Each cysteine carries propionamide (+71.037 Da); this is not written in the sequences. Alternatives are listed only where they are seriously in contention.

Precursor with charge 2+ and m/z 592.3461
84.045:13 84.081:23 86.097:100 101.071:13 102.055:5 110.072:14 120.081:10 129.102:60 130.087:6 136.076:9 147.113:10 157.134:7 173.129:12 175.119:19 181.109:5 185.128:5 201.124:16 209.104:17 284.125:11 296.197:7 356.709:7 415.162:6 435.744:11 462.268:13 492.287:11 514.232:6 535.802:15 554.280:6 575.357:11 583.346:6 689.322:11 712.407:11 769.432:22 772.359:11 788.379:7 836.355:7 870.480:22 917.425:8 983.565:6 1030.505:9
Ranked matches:
1. LSLTGHISTVR (high)
Elemental formula: C51H90N16O16; Calculated monoisotopic mass: 1182.6721 Da; Bond coverage: 8 of 10; From protein: Pleiotropic regulator 1 (PLRG1, O43660); Position in protein: 240-250; Precursor neutral mass: 1182.678 Da
Explained peaks: 175.119 [y1 +R] | 462.268 [y4 +STV] | 575.357 [y5 +I] | 712.407 [y6 +H] | 356.709 [y6^2+] | 769.432 [y7 +G] | 870.480 [y8 +T] | 435.744 [y8^2+] | 983.565 [y9 +L] | 492.287 [y9^2+] | 535.802 [y10^2+ +S] | 201.124 [b2 +LS] | 296.197 [b3-H2O] | 173.129 [a2] | 86.097 [imm(L/I)] | 110.072 [imm(H)]

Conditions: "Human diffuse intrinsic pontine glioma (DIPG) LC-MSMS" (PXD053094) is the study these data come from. Taxon: Homo sapiens. Whole-cell lysates of DIPG cells immunoprecipitated with anti-Flag affinity gel, eluates run on SDS-PAGE, Coomassie-stained bands excised, in-gel digested and analysed by LC-MS/MS on a Q Exactive HF; database search against human UniProt at 1% FDR. Sample details: material: anti-Flag immunoprecipitate from whole-cell lysate; extract: Flag affinity pull-down, SDS-PAGE gel bands. Proteolytic enzyme: trypsin. Instrument = Q Exactive HF; fragmentation = HCD.